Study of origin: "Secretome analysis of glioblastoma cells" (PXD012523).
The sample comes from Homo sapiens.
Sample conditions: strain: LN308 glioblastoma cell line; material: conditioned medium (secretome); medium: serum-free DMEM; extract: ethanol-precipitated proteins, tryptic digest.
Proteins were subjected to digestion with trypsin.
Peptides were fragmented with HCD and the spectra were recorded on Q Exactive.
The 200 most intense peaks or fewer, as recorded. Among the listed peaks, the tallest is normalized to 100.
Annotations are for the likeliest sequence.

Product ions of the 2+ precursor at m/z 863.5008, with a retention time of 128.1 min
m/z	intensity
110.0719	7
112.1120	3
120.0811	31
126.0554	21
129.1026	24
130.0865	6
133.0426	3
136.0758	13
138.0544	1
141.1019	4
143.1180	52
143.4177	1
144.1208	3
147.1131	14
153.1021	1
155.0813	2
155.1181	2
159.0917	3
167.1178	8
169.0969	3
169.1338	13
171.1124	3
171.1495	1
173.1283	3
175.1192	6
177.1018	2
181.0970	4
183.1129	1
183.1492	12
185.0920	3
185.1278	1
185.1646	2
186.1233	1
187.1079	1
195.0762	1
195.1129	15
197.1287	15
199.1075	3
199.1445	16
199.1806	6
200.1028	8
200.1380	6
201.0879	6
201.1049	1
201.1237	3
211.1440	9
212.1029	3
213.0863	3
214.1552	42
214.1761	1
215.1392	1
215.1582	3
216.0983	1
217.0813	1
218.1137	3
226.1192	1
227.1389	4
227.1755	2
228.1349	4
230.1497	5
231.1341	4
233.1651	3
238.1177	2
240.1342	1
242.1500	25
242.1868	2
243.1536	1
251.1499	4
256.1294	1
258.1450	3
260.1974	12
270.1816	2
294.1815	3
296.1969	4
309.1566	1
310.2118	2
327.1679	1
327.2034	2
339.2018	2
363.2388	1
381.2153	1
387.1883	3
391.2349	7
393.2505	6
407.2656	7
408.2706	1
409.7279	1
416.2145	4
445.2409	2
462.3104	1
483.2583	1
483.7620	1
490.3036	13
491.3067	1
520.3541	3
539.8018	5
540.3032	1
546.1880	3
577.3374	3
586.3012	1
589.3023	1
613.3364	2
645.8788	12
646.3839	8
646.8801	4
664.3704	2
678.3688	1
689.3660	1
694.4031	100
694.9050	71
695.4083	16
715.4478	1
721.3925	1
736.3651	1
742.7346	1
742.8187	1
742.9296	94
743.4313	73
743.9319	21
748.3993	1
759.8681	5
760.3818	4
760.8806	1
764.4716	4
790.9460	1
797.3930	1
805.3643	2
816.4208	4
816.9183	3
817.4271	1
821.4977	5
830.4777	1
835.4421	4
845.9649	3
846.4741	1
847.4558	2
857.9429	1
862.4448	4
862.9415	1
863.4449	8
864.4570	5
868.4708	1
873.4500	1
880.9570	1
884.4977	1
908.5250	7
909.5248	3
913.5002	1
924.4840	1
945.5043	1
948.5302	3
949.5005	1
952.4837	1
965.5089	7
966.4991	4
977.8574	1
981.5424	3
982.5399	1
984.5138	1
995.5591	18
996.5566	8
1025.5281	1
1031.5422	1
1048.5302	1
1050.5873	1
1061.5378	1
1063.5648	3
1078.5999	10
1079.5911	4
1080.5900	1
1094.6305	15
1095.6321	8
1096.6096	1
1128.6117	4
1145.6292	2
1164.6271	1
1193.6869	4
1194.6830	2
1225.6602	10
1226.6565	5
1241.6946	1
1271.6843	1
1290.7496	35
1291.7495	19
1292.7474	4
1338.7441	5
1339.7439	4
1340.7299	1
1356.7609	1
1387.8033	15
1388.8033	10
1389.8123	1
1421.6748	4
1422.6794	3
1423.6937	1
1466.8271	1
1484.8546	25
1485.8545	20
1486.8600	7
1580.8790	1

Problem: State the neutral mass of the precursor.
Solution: 1724.987 Da, calculated as (m/z − 1.00728) × 2.

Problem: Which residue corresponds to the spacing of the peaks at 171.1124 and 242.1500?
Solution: Gap: 71.0376 | Match: alanine (A) | Residue mass: 71.0371

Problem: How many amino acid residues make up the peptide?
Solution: The peptide has 16 residues.

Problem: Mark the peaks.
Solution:
147.1131  y1+ +K
260.1974  y2+ +I
407.2656  y3+ +F
520.3541  y4+ +L
764.4716  y6+ +PF
821.4977  y7+ +G
908.5250  y8+ +S
995.5591  y9+ +S
1094.6305  y10+ +V
1193.6869  y11+ +V
1290.7496  y12+ +P
645.8788  y12++
1387.8033  y13+ +P
694.4031  y13++
1484.8546  y14+ +P
742.9296  y14++
171.1124  b1+ +[Carbamidomethyl]-I
242.1500  b2+ +A
339.2018  b3+ +P
129.1026  y1-H2O+
130.0865  y1-NH3+
242.1868  y2-H2O+
143.1180  a1+
214.1552  a2+
141.1019  int(AP-CO)
155.0813  int(GP)
167.1178  int(PP-CO)
169.0969  int(AP)
169.1338  int(PV-CO)
171.1495  int(VV-CO)
187.1079  int(VS)
195.1129  int(PP)
197.1287  int(PV)
199.1445  int(VV)
294.1815  int(PPV)
296.1969  int(PVV)
391.2349  int(PPPV)
393.2505  int(PPVV)
490.3036  int(PPPVV)
577.3374  int(PPPVVS)
120.0811  imm. F
144.1208  a1+ M+1
215.1582  a2+ M+1
243.1536  b2+ M+1
408.2706  y3+ M+1
491.3067  int(PPPVV) M+1
646.3839  y12++ M+1
646.8801  y12++ M+2
694.9050  y13++ M+1
695.4083  y13++ M+2
743.4313  y14++ M+1
743.9319  y14++ M+2
909.5248  y8+ M+1
996.5566  y9+ M+1
1095.6321  y10+ M+1
1194.6830  y11+ M+1
1291.7495  y12+ M+1
1292.7474  y12+ M+2
1388.8033  y13+ M+1
1389.8123  y13+ M+2
1485.8545  y14+ M+1
1486.8600  y14+ M+2

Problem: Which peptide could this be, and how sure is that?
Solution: [Carbamidomethyl]-IAPPPVVSSGPFLFIK
Confidence: 85%

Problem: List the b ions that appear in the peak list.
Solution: b1, b2 and b3.